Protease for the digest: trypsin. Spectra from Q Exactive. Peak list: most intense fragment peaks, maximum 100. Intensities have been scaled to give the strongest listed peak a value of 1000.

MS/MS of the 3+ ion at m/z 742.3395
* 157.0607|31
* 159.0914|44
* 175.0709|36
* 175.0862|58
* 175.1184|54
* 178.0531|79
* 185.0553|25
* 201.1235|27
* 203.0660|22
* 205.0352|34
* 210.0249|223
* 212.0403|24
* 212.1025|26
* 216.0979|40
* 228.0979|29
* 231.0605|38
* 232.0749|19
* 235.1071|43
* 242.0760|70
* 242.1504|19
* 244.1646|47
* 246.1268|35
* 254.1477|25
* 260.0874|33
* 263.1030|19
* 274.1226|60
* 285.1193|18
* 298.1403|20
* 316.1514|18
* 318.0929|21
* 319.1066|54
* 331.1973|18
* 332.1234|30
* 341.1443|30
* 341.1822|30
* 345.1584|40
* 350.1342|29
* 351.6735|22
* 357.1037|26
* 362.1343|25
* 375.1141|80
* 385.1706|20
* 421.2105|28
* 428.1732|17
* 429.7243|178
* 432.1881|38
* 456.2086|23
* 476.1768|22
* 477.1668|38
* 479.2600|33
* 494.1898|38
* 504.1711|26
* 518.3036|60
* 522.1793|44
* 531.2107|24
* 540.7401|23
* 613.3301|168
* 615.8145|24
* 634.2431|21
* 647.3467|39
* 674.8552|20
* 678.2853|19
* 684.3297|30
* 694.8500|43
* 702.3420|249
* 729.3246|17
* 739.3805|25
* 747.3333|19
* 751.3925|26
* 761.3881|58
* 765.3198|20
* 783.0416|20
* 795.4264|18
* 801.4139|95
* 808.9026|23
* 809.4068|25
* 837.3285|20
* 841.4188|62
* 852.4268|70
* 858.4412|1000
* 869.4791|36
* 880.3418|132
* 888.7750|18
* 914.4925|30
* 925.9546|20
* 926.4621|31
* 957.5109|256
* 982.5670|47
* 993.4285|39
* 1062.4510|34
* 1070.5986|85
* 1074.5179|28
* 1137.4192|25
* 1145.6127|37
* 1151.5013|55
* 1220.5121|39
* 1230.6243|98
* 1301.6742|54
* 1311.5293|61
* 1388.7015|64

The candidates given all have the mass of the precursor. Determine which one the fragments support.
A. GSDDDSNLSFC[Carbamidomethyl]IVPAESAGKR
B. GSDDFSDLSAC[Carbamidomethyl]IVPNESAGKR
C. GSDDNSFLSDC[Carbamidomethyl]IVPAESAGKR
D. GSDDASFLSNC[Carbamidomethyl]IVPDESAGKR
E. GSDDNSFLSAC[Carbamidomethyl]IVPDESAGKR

The peptide is GSDDFSDLSAC[Carbamidomethyl]IVPNESAGKR (B).

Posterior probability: 0.99
Peak assignments: {"175.0709": "internal SD-CO", "175.1184": "y1", "185.0553": "internal SD-H2O", "201.1235": "internal LS", "203.0660": "internal SD", "212.1025": "internal PN", "216.0979": "internal SAG", "231.0605": "internal DD", "232.0749": "internal AC[Carbamidomethyl]", "235.1071": "internal FS", "242.0760": "b3-H2O", "246.1268": "internal C[Carbamidomethyl]I-CO", "260.0874": "b3", "263.1030": "internal DF", "274.1226": "internal C[Carbamidomethyl]I", "298.1403": "internal SDL-H2O", "316.1514": "internal SDL", "318.0929": "internal SDD", "319.1066": "internal SAC[Carbamidomethyl]", "332.1234": "internal DFS-H2O", "341.1443": "internal PNE", "345.1584": "internal AC[Carbamidomethyl]I", "350.1342": "internal DFS", "357.1037": "b4-H2O", "375.1141": "b4", "421.2105": "y8-NH3++", "429.7243": "y8++", "432.1881": "internal LSAC[Carbamidomethyl]", "479.2600": "y9++", "494.1898": "a5", "504.1711": "b5-H2O", "518.3036": "y5", "522.1793": "b5", "615.8145": "y11++", "647.3467": "y6", "694.8500": "y13++", "751.3925": "y14++", "761.3881": "y7", "808.9026": "y15++", "809.4068": "y15++ isotope", "837.3285": "b8", "841.4188": "y8-NH3", "852.4268": "y16++", "858.4412": "y8", "925.9546": "y17++", "926.4621": "y17++ isotope", "957.5109": "y9", "1070.5986": "y10", "1137.4192": "b11-H2O", "1230.6243": "y11", "1388.7015": "y13"}